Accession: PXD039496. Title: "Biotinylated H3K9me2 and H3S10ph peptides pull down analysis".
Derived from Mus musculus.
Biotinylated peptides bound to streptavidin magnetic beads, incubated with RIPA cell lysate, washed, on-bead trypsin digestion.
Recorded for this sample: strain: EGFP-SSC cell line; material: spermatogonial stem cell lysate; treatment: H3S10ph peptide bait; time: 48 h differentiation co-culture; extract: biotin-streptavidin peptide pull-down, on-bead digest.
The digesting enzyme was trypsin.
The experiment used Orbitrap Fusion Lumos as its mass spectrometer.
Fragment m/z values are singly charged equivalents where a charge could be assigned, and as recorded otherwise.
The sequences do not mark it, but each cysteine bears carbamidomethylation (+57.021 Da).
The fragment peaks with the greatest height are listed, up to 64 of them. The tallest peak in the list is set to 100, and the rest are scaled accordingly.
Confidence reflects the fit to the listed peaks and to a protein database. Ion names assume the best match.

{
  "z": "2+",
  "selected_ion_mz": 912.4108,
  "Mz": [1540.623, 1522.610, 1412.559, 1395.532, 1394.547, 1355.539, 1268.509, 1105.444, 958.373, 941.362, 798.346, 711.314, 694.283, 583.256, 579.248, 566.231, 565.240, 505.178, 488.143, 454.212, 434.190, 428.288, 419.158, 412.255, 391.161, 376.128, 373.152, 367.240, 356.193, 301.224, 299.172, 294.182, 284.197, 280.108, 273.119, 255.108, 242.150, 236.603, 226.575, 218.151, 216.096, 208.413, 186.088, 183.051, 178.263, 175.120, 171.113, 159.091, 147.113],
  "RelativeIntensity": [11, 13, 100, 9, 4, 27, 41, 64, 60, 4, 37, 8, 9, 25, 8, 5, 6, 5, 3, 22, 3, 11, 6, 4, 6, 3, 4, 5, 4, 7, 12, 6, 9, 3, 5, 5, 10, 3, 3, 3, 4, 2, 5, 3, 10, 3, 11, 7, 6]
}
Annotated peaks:
y1 +K: 147.113
y2 +F: 294.182
y3 +C: 454.212
y4 +E: 583.256
y5 +Q: 711.314
y6 +S: 798.346
y7 +C: 958.373
y8 +F: 1105.444
y9 +Y: 1268.509
y10 +S: 1355.539
y11 +G: 1412.559
y12 +Q: 1540.623
b2 +LG: 171.113
b3 +I: 284.197
b4 +Q: 412.255
y4-H2O: 565.240
y4-NH3: 566.231
y5-NH3: 694.283
y11-H2O: 1394.547
y11-NH3: 1395.532
y12-H2O: 1522.610
int QG: 186.088
int IQ: 242.150
int QGS-H2O: 255.108
int QGS: 273.119
int GIQ: 299.172
int GIQG: 356.193
int CSQ: 376.128
Best match: LGIQGSYFCSQECFK
Confidence: firm
Modifications: only the fixed ones
Calculated mass: 1822.8018 Da
Intensity explained: 84%
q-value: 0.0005
Protein match: Methionine aminopeptidase 1 (Metap1, Q8BP48)
Location: 28-42
Species: Mus musculus
Measured neutral mass: 1822.807 Da
Order taken from the database: L1-G2